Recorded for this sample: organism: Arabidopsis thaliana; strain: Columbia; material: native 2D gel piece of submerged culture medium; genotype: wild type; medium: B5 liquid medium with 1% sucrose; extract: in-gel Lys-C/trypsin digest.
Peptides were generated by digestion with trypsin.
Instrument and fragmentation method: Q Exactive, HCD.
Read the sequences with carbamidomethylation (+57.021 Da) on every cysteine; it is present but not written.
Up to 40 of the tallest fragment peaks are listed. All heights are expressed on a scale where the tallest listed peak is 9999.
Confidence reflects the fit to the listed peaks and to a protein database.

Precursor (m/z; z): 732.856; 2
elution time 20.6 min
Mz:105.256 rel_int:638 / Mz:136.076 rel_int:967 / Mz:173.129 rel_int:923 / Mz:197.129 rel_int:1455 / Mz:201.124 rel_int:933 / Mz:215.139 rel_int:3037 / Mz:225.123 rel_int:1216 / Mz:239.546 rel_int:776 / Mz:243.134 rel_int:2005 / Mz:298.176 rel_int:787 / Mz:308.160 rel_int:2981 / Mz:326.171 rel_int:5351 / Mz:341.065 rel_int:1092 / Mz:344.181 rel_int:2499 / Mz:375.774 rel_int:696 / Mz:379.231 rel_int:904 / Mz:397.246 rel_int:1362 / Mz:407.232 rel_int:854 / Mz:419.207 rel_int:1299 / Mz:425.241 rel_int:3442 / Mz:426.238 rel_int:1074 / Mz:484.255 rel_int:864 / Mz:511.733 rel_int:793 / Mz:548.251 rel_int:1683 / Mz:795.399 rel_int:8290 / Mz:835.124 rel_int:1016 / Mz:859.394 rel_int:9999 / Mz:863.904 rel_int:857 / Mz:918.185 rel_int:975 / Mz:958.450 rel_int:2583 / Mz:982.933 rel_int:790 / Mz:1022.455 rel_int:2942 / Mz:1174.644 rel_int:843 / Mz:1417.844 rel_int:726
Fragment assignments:
136.076,imm Y
173.129,int. TV-CO
197.129,int. PV
201.124,int. TV
215.139,a2
225.123,b2-H2O
243.134,b2
326.171,b3-H2O
344.181,b3
419.207,y3
425.241,b4-H2O
511.733,y8²⁺
548.251,y4
795.399,y7-CH4SO
859.394,y7
1022.455,y8
Best hit: ELTVYPVDEPM[+15.9949]R
Certainty: 99%
Other possibilities: none in contention
Modifications: oxidation on M11
Elemental formula: C64H101N15O22S
Calculated mass: 1463.6966 Da
Matched intensity: 70%
Backbone bonds with an ion: 6 of 11
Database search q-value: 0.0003